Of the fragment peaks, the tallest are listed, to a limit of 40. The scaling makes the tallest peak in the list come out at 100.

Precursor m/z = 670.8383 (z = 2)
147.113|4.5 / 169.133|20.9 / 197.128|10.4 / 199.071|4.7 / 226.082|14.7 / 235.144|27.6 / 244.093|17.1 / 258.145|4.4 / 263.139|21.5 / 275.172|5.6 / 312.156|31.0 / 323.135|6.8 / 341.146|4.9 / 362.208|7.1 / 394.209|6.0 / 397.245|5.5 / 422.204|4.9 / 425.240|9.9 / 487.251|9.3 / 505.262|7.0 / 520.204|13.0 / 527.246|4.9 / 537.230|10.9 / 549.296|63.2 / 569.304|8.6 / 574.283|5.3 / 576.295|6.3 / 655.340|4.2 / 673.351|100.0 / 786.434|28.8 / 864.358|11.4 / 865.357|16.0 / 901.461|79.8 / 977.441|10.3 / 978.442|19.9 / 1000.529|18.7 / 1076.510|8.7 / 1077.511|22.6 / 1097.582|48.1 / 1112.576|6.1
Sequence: ENPVDLPATEQK, confident, 99%
Mods: none | Calculated mass: 1339.6620 Da | Protein match: TERF1-interacting nuclear factor 2 (TINF2, Q9BSI4) | Residues: 342-353
Matched peaks: 147.113 y1; 275.172 y2; 505.262 y4; 576.295 y5; 673.351 y6; 786.434 y7; 901.461 y8; 1000.529 y9; 1097.582 y10; 549.296 y10²⁺; 244.093 b2; 341.146 b3; 258.145 y2-NH3; 487.251 y4-H2O; 655.340 y6-H2O; 226.082 b2-H2O; 323.135 b3-H2O; 422.204 b4-H2O; 537.230 b5-H2O; 169.133 internal-PV-CO; 197.128 internal-PV; 312.156 internal-PVD; 425.240 internal-PVDL; 527.246 internal-PATEQ

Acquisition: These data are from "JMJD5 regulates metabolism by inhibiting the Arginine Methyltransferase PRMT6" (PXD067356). Species listed for the study: Homo sapiens and Mus musculus. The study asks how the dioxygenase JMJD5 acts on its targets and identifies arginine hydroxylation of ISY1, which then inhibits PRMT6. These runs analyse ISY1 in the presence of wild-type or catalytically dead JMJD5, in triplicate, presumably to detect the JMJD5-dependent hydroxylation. Conditions of this sample: genotype: JMJD5 catalytically dead mutant. Digestion of the proteins employed trypsin. Setup: Orbitrap Fusion Lumos, HCD.